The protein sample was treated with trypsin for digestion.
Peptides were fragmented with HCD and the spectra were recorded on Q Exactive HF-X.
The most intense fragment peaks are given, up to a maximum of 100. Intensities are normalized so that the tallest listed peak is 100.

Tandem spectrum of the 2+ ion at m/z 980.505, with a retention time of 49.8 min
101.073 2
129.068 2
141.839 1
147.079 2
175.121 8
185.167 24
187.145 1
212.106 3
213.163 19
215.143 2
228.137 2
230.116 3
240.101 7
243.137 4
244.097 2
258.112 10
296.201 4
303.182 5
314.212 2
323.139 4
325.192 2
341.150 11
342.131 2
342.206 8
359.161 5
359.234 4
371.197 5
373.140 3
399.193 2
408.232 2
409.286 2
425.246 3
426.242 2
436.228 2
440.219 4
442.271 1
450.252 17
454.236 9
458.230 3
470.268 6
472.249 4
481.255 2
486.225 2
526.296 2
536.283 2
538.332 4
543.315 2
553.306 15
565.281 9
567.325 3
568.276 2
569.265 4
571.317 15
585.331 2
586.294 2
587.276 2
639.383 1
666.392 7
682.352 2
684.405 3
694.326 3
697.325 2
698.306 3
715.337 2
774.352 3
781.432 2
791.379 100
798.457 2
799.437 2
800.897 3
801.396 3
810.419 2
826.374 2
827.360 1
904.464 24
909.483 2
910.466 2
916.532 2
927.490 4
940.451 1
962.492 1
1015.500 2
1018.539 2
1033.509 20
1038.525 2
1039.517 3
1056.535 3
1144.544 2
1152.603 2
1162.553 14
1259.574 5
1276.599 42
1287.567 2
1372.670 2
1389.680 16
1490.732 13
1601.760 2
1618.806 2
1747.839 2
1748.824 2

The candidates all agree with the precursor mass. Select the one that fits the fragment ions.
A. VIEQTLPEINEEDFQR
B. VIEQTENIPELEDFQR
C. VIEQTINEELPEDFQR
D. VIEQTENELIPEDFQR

Selected: C, VIEQTINEELPEDFQR. Match counts for b and y ions: 15 for A, 14 for B, 20 for C and 15 for D.

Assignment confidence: 99%
Peak annotations: 175.121: y1 | 303.182: y2 | 450.252: y3 | 565.281: y4 | 694.326: y5 | 791.379: y6 | 904.464: y7 | 1033.509: y8 | 1162.553: y9 | 1276.599: y10 | 1389.680: y11 | 1490.732: y12 | 1618.806: y13 | 1747.839: y14 | 213.163: b2 | 342.206: b3 | 470.268: b4 | 571.317: b5 | 684.405: b6 | 927.490: b8 | 1056.535: b9 | 774.352: y6-NH3 | 1015.500: y8-H2O | 1144.544: y9-H2O | 1259.574: y10-NH3 | 1601.760: y13-NH3 | 800.897: y13-H2O++ | 553.306: b5-H2O | 666.392: b6-H2O | 909.483: b8-H2O | 910.466: b8-NH3 | 1038.525: b9-H2O | 1039.517: b9-NH3 | 1152.603: b10-NH3 | 185.167: a2 | 314.212: a3 | 442.271: a4 | 187.145: int. TI-CO | 212.106: int. QT-H2O | 215.143: int. TI | 228.137: int. IN | 230.116: int. QT | 240.101: int. EQ-H2O | 243.137: int. IE | 244.097: int. NE | 258.112: int. EQ | 341.150: int. EQT-H2O | 342.131: int. PED | 359.161: int. EQT | 371.197: int. IEQ | 373.140: int. NEE | 458.230: int. TINE | 472.249: int. IEQT | 486.225: int. INEE | 101.073: Q immonium | 801.396: y13-H2O++ iso1